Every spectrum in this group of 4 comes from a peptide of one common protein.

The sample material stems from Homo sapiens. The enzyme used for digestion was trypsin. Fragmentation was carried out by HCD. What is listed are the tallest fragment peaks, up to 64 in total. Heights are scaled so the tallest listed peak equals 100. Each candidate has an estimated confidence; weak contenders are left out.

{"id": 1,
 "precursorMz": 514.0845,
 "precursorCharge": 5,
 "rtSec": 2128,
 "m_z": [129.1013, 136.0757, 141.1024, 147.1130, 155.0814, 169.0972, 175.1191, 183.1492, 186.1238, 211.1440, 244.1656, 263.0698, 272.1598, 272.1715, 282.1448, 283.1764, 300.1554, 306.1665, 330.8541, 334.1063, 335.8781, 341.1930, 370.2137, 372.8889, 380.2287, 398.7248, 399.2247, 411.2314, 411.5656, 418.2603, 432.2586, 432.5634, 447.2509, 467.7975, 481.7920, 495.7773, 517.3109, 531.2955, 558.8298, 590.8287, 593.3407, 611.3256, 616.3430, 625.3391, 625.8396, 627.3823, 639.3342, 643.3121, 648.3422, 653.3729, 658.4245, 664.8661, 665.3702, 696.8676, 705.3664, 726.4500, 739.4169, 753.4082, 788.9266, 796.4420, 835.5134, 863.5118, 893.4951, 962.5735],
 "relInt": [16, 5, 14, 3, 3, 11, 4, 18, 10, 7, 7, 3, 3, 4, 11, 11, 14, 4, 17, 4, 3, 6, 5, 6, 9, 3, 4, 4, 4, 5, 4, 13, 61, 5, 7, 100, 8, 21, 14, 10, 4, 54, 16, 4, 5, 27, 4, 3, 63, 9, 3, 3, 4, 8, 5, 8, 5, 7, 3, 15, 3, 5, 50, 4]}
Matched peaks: 175.12 [y1 +R] | 272.17 [y2 +P] | 611.33 [y5 +PQN] | 306.17 [y5²⁺] | 739.42 [y6 +K] | 370.21 [y6²⁺] | 796.44 [y7 +G] | 398.72 [y7²⁺] | 893.50 [y8 +P] | 447.25 [y8²⁺] | 495.78 [y9²⁺ +P] | 330.85 [y9³⁺] | 531.30 [y10²⁺ +A] | 341.19 [b3 +PSR] | 653.37 [b6 +PSK] | 863.51 [b8 +PI] | 432.26 [b8²⁺] | 962.57 [b9 +V] | 481.79 [b9²⁺] | 517.31 [b10²⁺ +A] | 590.83 [b11²⁺ +M[Oxidation]] | 648.34 [b12²⁺ +D] | 432.56 [b12³⁺] | 696.87 [b13²⁺ +P] | 753.41 [b14²⁺ +I] | 788.93 [b15²⁺ +A] | 639.33 [b12-H2O²⁺] | 835.51 [a8] | 141.10 [int. AP-CO] | 155.08 [int. PG] | 169.10 [int. AP] | 183.15 [int. PI-CO] | 186.12 [int. GK] | 211.14 [int. PI] | 263.07 [int. M[Oxidation]D] | 283.18 [int. PGK] | 334.11 [int. AM[Oxidation]D] | 380.23 [int. PPGK] | 411.23 [int. GKPQ] | 643.31 [int. PIVAM[Oxidation]D]
Candidates: {"PSRPSKPIVAM[Oxidation]DPIAPPGKPQNPR": "firm, 99%"}

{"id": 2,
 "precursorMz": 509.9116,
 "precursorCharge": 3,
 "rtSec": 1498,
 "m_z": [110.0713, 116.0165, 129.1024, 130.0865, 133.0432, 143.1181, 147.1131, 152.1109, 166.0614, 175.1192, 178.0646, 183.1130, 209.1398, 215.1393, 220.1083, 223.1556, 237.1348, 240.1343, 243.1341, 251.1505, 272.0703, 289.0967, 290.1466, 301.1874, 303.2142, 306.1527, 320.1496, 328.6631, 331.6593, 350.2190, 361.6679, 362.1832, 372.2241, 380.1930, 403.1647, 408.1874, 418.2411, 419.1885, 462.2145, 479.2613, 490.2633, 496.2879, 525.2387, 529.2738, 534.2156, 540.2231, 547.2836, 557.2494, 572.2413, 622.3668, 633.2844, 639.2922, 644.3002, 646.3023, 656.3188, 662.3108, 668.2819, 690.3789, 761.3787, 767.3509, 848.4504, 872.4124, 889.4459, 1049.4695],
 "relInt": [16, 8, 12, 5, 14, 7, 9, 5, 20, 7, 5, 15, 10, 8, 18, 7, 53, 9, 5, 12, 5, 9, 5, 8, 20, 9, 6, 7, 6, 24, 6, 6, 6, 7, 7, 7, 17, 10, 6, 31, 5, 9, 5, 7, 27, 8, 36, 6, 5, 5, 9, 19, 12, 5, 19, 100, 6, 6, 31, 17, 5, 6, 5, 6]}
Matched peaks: 147.11 [y1 +K] | 303.21 [y2 +R] | 152.11 [y2²⁺] | 418.24 [y3 +D] | 547.28 [y4 +E] | 662.31 [y5 +D] | 331.66 [y5²⁺] | 761.38 [y6 +V] | 889.45 [y7 +Q] | 1049.47 [y8 +C[Carbamidomethyl]] | 525.24 [y8²⁺] | 646.30 [y10²⁺ +LE] | 237.13 [b2 +VH] | 350.22 [b3 +L] | 479.26 [b4 +E] | 240.13 [b4²⁺] | 639.29 [b5 +C[Carbamidomethyl]] | 320.15 [b5²⁺] | 767.35 [b6 +Q] | 129.10 [y1-H2O] | 130.09 [y1-NH3] | 529.27 [y4-H2O] | 644.30 [y5-H2O] | 872.41 [y7-NH3] | 209.14 [a2] | 215.14 [int. LE-CO] | 223.16 [int. HL-CO] | 243.13 [int. LE] | 251.15 [int. HL] | 289.10 [int. C[Carbamidomethyl]Q] | 362.18 [int. HLE-H2O] | 380.19 [int. HLE] | 403.16 [int. LEC[Carbamidomethyl]] | 540.22 [int. HLEC[Carbamidomethyl]] | 110.07 [imm. H] | 133.04 [imm. C(cam)]
Candidates: {"VHLEC[Carbamidomethyl]QVDEDRK": "firm, 99%"}

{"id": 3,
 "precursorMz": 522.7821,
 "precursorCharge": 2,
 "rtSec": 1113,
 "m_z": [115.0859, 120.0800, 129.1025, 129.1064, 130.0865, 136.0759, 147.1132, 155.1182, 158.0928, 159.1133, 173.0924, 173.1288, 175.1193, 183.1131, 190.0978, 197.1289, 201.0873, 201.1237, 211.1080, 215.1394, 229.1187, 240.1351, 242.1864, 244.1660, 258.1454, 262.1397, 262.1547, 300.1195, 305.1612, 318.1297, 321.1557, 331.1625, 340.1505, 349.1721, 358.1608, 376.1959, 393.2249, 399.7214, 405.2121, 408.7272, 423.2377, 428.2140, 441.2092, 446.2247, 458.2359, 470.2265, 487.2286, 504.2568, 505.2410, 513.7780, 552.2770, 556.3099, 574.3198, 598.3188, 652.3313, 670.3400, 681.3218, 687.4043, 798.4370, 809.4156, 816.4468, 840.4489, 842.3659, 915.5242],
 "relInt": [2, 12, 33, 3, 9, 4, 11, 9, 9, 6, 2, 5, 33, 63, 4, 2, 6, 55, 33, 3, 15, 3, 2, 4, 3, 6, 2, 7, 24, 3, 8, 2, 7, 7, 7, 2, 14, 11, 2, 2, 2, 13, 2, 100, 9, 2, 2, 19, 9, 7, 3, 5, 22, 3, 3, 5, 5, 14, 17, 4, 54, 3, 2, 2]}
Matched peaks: 147.11 [y1 +K] | 262.14 [y2 +D] | 349.17 [y3 +S] | 446.22 [y4 +P] | 574.32 [y5 +K] | 687.40 [y6 +I] | 816.45 [y7 +E] | 408.73 [y7²⁺] | 915.52 [y8 +V] | 229.12 [b2 +[Acetyl]-SV] | 358.16 [b3 +E] | 129.10 [y1-H2O] | 130.09 [y1-NH3] | 331.16 [y3-H2O] | 428.21 [y4-H2O] | 556.31 [y5-H2O] | 798.44 [y7-H2O] | 399.72 [y7-H2O²⁺] | 211.11 [b2-H2O] | 340.15 [b3-H2O] | 201.12 [a2] | 513.78 [p-H2O²⁺] | 242.19 [int. IK] | 300.12 [int. PSD]
Candidates: {"[Acetyl]-SVEIKPSDK": "firm, 99%"}

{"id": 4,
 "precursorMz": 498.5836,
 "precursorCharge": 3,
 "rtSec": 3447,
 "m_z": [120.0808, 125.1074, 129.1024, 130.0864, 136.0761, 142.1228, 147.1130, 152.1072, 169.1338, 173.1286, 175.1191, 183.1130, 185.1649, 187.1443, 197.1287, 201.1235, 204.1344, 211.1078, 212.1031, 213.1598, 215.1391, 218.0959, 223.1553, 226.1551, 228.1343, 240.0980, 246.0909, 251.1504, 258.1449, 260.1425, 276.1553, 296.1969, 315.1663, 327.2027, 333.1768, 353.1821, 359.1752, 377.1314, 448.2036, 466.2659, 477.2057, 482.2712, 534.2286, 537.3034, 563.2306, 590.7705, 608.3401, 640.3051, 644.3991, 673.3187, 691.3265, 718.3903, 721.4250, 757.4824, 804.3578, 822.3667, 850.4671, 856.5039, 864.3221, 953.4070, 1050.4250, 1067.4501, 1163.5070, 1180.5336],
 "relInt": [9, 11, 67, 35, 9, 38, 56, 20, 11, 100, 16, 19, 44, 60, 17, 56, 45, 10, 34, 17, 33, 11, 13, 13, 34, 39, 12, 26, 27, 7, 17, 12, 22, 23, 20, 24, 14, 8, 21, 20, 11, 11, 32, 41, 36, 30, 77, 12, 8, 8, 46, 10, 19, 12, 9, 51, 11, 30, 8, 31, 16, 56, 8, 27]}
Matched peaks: 147.11 [y1 +K] | 204.13 [y2 +G] | 333.18 [y3 +E] | 448.20 [y4 +D] | 563.23 [y5 +D] | 691.33 [y6 +K] | 822.37 [y7 +M] | 953.41 [y8 +M] | 477.21 [y8²⁺] | 1067.45 [y9 +N] | 534.23 [y9²⁺] | 1180.53 [y10 +L] | 590.77 [y10²⁺] | 640.31 [y11²⁺ +V] | 215.14 [b2 +LT] | 129.10 [y1-H2O] | 130.09 [y1-NH3] | 315.17 [y3-H2O] | 673.32 [y6-H2O] | 804.36 [y7-H2O] | 1050.43 [y9-NH3] | 1163.51 [y10-NH3] | 197.13 [b2-H2O] | 296.20 [b3-H2O] | 187.14 [a2] | 173.13 [int. TV-CO] | 183.11 [int. TV-H2O] | 185.16 [int. VL-CO] | 201.12 [int. TV] | 213.16 [int. VL] | 218.10 [int. NM-CO] | 228.13 [int. LN] | 246.09 [int. NM] | 260.14 [int. MK] | 327.20 [int. VLN] | 359.18 [int. LNM] | 377.13 [int. NMM]
Candidates: {"LTVLNMMKDDEGK": "firm, 99%"}

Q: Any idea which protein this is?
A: Titin (TTN, Q8WZ42).